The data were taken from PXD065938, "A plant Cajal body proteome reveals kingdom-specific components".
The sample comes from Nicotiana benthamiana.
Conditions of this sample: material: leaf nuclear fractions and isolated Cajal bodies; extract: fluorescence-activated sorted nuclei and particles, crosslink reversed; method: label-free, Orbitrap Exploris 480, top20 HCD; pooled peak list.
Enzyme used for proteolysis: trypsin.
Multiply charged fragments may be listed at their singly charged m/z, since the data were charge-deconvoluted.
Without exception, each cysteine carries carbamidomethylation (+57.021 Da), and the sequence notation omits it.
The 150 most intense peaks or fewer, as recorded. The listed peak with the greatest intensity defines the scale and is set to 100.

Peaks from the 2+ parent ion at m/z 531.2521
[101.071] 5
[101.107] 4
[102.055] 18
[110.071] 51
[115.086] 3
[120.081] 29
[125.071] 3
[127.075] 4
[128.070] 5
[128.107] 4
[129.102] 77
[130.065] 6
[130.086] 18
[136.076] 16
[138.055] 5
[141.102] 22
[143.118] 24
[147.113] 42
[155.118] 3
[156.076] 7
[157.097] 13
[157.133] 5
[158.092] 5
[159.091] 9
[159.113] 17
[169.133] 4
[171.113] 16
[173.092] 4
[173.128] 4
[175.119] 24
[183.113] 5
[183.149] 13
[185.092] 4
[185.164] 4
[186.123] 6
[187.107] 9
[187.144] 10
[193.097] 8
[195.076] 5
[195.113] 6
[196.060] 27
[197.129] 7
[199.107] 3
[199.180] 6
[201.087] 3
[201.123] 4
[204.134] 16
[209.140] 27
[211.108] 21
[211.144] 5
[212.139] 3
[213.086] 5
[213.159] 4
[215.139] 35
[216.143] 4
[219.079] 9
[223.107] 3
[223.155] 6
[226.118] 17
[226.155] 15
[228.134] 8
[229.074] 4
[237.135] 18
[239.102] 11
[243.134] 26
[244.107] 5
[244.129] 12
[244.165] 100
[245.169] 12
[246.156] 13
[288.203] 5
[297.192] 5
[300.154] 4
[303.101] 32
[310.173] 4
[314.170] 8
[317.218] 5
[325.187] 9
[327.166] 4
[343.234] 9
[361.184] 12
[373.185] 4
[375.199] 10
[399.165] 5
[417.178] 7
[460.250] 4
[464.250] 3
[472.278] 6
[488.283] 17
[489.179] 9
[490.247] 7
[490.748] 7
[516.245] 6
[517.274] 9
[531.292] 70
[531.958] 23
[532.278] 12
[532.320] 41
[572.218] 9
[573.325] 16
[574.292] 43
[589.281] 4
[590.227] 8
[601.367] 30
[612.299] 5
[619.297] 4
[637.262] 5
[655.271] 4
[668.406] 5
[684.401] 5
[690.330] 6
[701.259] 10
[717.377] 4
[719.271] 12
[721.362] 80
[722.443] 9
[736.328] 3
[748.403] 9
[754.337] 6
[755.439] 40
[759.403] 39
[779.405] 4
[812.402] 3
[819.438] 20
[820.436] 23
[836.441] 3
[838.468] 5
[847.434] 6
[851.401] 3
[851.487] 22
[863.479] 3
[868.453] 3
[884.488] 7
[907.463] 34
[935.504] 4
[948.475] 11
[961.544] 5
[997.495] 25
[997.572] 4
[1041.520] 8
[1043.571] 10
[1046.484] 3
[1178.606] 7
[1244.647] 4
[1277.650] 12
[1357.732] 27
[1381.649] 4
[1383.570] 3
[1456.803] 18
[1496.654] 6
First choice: (+26.02)-EM(+15.99)WTEVPK
ID confidence: fairly confident
Error: -0.3 ppm
Matched intensity: 25%
Bonds covered: 6 of 7
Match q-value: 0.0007
Precursor neutral mass: 1060.490 Da
Order not fixed by the main ion series: E1-M2
Peak assignments: 147.113 is y1; 244.165 is y2; 343.234 is y3; 472.278 is y4; 573.325 is y5; 759.403 is y6; 303.101 is b2; 489.179 is b3; 590.227 is b4; 719.271 is b5; 129.102 is y1-H2O; 130.086 is y1-NH3; 226.155 is y2-H2O; 239.102 is b2-CH4SO; 572.218 is b4-H2O; 655.271 is b5-CH4SO; 701.259 is b5-H2O; 754.337 is b6-CH4SO; 128.070 is a1; 399.165 is internal-WTE-H2O; 417.178 is internal-WTE; 516.245 is internal-WTEV; 101.107 is immonium K; 102.055 is immonium E; 159.091 is immonium W; 245.169 is y2 isotope